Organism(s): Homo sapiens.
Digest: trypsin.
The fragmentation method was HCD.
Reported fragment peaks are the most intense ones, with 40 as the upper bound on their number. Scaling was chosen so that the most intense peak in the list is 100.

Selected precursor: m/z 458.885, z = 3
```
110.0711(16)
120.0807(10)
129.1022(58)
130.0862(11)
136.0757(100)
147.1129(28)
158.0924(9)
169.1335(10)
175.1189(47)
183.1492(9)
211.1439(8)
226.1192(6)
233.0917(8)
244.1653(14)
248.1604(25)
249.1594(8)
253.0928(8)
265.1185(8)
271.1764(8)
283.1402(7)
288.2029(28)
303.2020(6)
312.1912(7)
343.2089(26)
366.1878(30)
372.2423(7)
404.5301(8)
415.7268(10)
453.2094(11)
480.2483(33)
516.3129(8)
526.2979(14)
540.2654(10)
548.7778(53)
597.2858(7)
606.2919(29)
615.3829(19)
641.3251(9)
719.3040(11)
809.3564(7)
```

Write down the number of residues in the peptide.
10 residues long.

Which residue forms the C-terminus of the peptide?
Arginine (R)

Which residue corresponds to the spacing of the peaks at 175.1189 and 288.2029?
It works out to 113.0840, which fits leucine or isoleucine (L/I) (residue mass 113.0841).

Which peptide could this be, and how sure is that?
YDHQ(deam)REQELR (90%) or YDHQREQ(deam)ELR (10%)
Localization is not certain.

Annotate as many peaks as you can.
175.1189: y1 +R, 288.2029: y2 +L, 415.7268: y6++, 480.2483: y7++ +Q(deam), 548.7778: y8++ +H, 366.1878: y8+++, 606.2919: y9++ +D, 404.5301: y9+++, 158.0924: y1-NH3, 271.1764: y2-NH3, 540.2654: y8-NH3++, 597.2858: y9-H2O++, 453.2094: p-NH3+++, 253.0928: internal DH, 110.0711: immonium H, 136.0757: immonium Y